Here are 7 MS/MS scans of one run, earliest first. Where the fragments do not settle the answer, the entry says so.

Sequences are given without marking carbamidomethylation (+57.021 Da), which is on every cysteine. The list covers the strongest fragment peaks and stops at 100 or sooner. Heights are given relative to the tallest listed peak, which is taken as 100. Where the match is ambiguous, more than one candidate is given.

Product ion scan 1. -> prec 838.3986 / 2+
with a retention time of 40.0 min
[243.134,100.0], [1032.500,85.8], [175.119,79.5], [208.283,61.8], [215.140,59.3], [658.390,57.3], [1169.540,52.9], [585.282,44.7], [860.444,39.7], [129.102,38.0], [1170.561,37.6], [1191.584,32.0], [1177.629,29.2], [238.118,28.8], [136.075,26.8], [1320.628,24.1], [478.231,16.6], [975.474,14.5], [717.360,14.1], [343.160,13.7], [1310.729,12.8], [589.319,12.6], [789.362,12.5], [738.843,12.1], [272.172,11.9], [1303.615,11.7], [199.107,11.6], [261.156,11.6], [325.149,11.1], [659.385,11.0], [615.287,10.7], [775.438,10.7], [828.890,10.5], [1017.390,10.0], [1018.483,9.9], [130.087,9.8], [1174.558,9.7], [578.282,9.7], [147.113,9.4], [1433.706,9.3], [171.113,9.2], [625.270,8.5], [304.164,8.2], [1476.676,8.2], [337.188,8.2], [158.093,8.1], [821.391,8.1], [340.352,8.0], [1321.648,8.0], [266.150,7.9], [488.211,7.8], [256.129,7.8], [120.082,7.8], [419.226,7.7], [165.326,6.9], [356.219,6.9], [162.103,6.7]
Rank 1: unassigned

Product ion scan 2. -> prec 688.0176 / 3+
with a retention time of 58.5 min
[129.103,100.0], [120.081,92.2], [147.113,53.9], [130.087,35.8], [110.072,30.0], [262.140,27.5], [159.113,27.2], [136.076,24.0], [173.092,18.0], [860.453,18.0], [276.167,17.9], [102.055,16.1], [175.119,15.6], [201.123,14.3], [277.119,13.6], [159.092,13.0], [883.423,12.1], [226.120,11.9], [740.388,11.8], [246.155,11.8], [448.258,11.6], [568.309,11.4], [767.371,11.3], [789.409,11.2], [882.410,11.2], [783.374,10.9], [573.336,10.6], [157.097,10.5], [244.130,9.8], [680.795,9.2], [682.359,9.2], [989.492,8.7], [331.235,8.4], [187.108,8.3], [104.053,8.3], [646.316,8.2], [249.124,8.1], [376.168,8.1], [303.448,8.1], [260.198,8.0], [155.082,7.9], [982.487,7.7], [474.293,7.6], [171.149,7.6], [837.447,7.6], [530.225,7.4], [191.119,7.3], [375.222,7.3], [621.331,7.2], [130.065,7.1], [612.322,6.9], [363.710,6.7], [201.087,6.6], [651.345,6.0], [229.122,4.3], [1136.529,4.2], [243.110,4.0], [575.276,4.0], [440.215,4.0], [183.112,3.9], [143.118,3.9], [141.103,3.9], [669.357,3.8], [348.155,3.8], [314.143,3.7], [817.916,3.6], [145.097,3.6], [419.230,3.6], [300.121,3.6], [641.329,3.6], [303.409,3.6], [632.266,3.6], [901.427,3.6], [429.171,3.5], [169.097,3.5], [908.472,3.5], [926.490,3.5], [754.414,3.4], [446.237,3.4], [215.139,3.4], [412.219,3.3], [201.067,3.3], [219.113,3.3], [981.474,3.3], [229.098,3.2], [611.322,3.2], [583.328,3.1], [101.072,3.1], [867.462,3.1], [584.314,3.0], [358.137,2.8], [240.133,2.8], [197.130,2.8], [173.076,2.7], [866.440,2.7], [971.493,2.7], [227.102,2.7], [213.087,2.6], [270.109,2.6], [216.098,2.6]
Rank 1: SVKGPDGLTAFEATDNQAIK [99%]
Modifications: none
Mass error: -3.3 ppm
Cleavages seen: 12 of 19
What each peak is: y1 147.113, y2 260.198, y3 331.235, y5 573.336, y7 789.409, y8 860.453, y9 989.492, b2 187.108, b6 584.314, b7 641.329, b8 754.414, b10 926.490, y1-H2O 129.103, y1-NH3 130.087, y9-H2O 971.493, y12-NH3²⁺ 646.316, b2-H2O 169.097, b9-H2O 837.447, b9-H2O²⁺ 419.230, a2 159.113, internal-GPD 270.109, internal-AFE 348.155, internal-DNQ 358.137, internal-DNQA 429.171, Q immonium 101.072, E immonium 102.055, F immonium 120.081

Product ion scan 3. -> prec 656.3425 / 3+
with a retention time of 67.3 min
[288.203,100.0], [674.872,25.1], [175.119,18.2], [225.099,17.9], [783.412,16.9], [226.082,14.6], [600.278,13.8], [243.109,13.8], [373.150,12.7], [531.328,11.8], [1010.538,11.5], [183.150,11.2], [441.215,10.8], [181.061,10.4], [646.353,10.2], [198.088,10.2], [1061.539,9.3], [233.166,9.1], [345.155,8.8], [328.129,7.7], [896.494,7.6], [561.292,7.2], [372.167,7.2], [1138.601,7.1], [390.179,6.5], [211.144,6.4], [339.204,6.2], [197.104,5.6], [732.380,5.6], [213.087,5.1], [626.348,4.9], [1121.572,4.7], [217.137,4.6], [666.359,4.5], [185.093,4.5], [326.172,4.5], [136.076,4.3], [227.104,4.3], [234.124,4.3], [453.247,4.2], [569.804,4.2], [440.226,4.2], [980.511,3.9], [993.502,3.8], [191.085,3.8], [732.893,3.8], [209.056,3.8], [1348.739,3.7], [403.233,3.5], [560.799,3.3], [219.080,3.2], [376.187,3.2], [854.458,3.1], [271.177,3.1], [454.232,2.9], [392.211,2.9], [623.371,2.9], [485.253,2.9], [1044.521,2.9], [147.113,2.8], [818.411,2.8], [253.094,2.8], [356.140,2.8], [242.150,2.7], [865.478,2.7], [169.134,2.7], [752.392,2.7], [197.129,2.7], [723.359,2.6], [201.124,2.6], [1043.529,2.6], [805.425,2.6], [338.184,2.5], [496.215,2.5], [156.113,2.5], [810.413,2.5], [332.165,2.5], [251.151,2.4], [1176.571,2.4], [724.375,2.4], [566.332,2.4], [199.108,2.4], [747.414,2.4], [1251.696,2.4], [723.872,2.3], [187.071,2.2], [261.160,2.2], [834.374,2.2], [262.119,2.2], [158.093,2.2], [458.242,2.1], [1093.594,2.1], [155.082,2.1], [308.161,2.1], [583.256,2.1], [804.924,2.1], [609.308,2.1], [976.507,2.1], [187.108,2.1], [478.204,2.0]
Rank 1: unassigned
Part of the spectrum fits: M(ox)ALDIEIATYR, 2+, precursor 656.34. Ions: y1 175.119, b2 219.080, b3 332.165, y2 338.184, y6 752.392, y7 865.478, y8 980.511, y9 1093.594

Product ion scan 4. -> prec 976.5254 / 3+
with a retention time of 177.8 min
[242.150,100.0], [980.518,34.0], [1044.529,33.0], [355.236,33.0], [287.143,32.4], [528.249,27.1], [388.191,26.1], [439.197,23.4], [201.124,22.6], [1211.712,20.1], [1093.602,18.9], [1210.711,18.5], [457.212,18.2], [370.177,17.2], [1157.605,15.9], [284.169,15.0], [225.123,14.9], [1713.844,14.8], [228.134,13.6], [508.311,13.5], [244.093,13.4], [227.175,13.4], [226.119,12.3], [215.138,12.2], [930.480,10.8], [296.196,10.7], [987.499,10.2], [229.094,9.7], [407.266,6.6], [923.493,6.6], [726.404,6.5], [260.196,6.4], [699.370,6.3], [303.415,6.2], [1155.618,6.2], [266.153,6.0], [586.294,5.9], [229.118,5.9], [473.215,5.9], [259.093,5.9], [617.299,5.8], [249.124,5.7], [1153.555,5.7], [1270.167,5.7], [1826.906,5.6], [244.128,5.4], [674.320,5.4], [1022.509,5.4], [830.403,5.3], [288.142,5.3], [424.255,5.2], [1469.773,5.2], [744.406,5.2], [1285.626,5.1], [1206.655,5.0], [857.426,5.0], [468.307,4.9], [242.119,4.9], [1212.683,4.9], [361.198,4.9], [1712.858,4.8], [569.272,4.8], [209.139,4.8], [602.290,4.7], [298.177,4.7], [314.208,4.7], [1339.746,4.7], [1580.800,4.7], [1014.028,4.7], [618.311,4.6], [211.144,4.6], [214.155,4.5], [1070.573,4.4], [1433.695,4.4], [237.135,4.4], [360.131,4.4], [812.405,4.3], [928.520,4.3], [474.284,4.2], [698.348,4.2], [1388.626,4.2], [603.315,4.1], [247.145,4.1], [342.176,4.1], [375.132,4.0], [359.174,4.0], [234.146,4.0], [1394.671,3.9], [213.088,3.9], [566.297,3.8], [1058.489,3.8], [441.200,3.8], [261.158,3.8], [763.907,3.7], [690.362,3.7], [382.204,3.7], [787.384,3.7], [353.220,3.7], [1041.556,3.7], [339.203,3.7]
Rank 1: unknown

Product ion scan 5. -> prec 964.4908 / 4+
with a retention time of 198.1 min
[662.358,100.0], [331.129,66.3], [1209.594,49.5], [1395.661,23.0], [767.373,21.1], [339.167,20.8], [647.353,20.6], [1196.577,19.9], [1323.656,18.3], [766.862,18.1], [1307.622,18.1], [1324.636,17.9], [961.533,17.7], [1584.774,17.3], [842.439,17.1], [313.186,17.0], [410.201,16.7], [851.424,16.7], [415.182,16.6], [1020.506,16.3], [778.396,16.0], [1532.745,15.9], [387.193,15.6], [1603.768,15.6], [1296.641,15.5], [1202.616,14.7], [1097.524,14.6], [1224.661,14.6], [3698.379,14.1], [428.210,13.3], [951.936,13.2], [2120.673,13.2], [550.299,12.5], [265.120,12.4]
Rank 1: unassigned

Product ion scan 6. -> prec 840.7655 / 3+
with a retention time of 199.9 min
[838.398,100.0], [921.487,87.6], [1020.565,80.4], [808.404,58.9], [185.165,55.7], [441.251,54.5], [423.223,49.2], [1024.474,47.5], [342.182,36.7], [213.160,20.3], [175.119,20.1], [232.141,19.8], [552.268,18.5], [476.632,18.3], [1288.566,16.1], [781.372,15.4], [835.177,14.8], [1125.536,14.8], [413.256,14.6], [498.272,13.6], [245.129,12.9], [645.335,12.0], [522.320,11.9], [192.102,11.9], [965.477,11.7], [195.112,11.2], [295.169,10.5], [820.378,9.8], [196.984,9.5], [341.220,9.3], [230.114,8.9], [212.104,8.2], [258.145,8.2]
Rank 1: VLPPFVGFYLVYTWGTQEFEK [90%]
Modifications: none
Mass error: -1.2 ppm
Cleavages seen: 9 of 20
What each peak is: y3 423.223, y4 552.268, y6 781.372, y7 838.398, y8 1024.474, y9 1125.536, y10 1288.566, b2 213.160, b9 1020.565, y2-H2O 258.145, y7-H2O 820.378, a2 185.165, internal-PP 195.112, internal-TQ-H2O 212.104, internal-TQ 230.114, internal-PF 245.129, internal-PPF 342.182, internal-PPFV 441.251, internal-PPFVG 498.272

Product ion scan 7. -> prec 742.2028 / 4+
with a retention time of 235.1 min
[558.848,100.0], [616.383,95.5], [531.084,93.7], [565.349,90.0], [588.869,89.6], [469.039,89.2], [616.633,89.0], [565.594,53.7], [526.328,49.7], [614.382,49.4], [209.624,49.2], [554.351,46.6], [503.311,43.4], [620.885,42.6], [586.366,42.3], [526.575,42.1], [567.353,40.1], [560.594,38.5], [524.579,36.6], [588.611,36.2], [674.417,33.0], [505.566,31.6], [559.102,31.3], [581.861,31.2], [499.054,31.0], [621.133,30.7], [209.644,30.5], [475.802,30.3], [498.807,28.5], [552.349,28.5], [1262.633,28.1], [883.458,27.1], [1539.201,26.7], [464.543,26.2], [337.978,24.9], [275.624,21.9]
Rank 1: no reliable match

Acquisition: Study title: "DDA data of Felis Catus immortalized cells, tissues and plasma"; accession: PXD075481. Sampled organism(s): Felis catus. The sample: material: brain tissue; health: healthy. Digest: trypsin. Mass spectrometer: Q Exactive HF. Fragmentation method: HCD.